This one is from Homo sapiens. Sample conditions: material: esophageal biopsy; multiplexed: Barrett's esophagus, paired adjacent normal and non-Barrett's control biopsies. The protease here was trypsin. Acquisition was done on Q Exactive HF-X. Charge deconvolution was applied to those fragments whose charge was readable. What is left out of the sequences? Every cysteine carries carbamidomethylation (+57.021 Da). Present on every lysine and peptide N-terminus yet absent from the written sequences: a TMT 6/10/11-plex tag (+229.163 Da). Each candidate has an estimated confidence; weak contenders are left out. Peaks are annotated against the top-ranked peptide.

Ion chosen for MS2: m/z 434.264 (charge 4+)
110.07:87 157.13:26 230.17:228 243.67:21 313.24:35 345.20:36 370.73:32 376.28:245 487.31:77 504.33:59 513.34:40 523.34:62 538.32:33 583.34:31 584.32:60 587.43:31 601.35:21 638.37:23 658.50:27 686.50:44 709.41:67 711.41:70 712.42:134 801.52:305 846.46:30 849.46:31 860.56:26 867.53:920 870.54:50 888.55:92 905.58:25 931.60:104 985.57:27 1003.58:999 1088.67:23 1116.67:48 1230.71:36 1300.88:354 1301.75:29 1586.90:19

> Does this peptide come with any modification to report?
Negative.

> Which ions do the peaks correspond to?
376.28: y1 | 504.33: y2 | 587.43: b1 | 686.50: b2 | 801.52: b3 | 888.55: b4 | 1003.58: b5 | 1116.67: b6 | 1230.71: b7 | 487.31: y2-17 | 601.35: y3-17 | 870.54: b4-18 | 985.57: b5-18 | 658.50: a2 | 860.56: a4 | 1088.67: a6 | 230.17: cleaved tag

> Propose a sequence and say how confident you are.
KVDSDLNQK
ID confidence: 0.99
Also possible: nothing close